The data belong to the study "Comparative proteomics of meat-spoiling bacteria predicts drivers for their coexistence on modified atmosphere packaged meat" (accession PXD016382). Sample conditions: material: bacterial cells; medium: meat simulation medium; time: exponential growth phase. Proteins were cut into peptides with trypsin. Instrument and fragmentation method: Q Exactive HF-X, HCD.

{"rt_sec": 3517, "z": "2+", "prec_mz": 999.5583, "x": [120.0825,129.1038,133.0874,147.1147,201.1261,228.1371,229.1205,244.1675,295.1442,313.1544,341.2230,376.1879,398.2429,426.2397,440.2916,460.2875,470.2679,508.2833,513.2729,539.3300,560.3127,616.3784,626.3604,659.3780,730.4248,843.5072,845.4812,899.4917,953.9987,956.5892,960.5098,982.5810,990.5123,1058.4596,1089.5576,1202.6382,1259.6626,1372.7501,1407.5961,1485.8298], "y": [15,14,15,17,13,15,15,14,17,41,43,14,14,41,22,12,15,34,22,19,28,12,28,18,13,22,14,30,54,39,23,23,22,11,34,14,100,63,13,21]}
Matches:
#1 LSPSQIIGLEDASAGVEAIK 0.99
Modified residues: none; Elemental formula: C87H148N22O31; Error: +17.0 ppm; Protein match: Beta-phosphoglucomutase (pgmB, A0AB35G1B1); Species: Leuconostoc gelidum; Measured neutral mass: 1997.102 Da; Residues whose order the peaks leave open: L1-S2, P3-Q5, A12-A14, G15-V16, E17-I19
What each peak is:
1259.6626 → y13
1372.7501 → y14
313.1544 → int. PSQ
426.2397 → int. PSQI
1089.5576 → y11
899.4917 → y18^2+
626.3604 → b6
960.5098 → y10
513.2729 → b5
1485.8298 → y15
147.1147 → y1
295.1442 → int. PSQ-H2O
228.1371 → int. AGV
129.1038 → y1-H2O
845.4812 → y9
1202.6382 → y12
201.1261 → b2
616.3784 → y6
460.2875 → y4